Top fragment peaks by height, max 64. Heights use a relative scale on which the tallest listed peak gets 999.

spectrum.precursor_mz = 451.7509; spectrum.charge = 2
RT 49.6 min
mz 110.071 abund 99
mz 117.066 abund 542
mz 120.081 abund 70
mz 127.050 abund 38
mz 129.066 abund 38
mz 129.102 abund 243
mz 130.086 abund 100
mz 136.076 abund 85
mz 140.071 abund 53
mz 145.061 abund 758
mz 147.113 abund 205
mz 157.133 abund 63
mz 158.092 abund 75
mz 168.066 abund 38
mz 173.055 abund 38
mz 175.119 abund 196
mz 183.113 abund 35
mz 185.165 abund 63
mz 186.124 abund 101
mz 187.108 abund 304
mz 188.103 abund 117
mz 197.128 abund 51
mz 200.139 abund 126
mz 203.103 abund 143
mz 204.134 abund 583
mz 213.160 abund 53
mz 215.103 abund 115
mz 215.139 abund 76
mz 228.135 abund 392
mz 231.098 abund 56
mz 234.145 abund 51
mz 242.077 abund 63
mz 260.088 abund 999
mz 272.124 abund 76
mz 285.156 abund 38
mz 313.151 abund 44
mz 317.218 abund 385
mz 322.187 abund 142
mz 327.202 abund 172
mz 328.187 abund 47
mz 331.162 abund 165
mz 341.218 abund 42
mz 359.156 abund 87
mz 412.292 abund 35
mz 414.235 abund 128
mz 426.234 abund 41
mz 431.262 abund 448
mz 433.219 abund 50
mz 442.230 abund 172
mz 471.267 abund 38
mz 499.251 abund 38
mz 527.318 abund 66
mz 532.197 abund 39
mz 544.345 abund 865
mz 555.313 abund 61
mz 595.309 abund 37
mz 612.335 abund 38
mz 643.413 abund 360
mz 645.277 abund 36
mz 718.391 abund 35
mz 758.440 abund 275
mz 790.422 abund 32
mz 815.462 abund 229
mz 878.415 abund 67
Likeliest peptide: SGDVLNIGK [99%]
PTMs: none | Precursor mass error: +0.4 ppm | Share of listed intensity explained: 81% | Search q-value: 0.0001 | Protein match: MBL fold metallo-hydrolase (GQ588_04805, A0A857DI53) | Position in protein: 127-135 | Organism: Dehalobacter restrictus | Measured neutral mass: 901.487 Da | Stretches of unproven order: none
Ion assignments:
- y1, 147.11
- y2, 204.13
- y3, 317.22
- y4, 431.26
- y5, 544.35
- y6, 643.41
- y7, 758.44
- y8, 815.46
- b2, 145.06
- b3, 260.09
- b4, 359.16
- y1-H2O, 129.10
- y1-NH3, 130.09
- y2-H2O, 186.12
- y2-NH3, 187.11
- y4-NH3, 414.24
- y5-NH3, 527.32
- b2-H2O, 127.05
- b3-H2O, 242.08
- a2, 117.07
- a4, 331.16
- internal GD, 173.06
- internal VL-CO, 185.17
- internal LN-CO, 200.14
- internal VL, 213.16
- internal DV, 215.10
- internal LN, 228.14
- internal GDV, 272.12
- internal NIG, 285.16
- internal VLN, 327.20
- internal DVL, 328.19
- internal LNI, 341.22
- internal DVLN, 442.23

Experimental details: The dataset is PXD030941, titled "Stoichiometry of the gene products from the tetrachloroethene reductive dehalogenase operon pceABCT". The biological source of the sample is Dehalobacter restrictus. Sonication lysis, ultracentrifugation into soluble and membrane fractions, RapiGest, reduction/alkylation, Trypsin/LysC digestion, C18 stage tip; nanoLC C18 150 min gradient on Orbitrap Exploris 480, DDA top10 HCD. Protein cleavage by trypsin. Spectra from Orbitrap Exploris 480, fragmentation method HCD.